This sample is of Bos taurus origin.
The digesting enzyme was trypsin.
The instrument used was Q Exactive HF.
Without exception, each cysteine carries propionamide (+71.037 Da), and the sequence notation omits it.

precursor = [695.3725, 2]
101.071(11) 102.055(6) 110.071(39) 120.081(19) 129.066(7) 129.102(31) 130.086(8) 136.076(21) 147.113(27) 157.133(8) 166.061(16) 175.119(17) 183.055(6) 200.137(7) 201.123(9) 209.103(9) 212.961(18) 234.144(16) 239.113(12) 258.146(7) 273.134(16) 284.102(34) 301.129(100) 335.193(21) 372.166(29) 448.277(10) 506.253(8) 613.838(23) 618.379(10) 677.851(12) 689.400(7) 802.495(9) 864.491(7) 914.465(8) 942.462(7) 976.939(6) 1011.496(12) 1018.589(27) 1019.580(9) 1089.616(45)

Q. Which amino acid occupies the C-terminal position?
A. It is lysine (K).

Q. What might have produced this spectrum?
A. YHASELAGLITSK
Probability: 99%
Could also be: none

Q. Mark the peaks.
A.
- 101.071: internal AG-CO
- 102.055: Imm-E
- 110.071: Imm-H
- 129.066: internal AG
- 129.102: y1-H2O
- 130.086: y1-NH3
- 136.076: Imm-Y
- 147.113: y1
- 209.103: internal HA
- 234.144: y2
- 273.134: a2
- 301.129: b2
- 335.193: y3
- 372.166: b3
- 448.277: y4
- 613.838: y12²⁺
- 618.379: y6
- 802.495: y8
- 914.465: a9
- 942.462: b9
- 1018.589: y10
- 1089.616: y11

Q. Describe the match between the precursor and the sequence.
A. m/z calculated: 695.3723. Resulting error: +0.3 ppm.

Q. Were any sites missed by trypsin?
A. Missed sites: 0.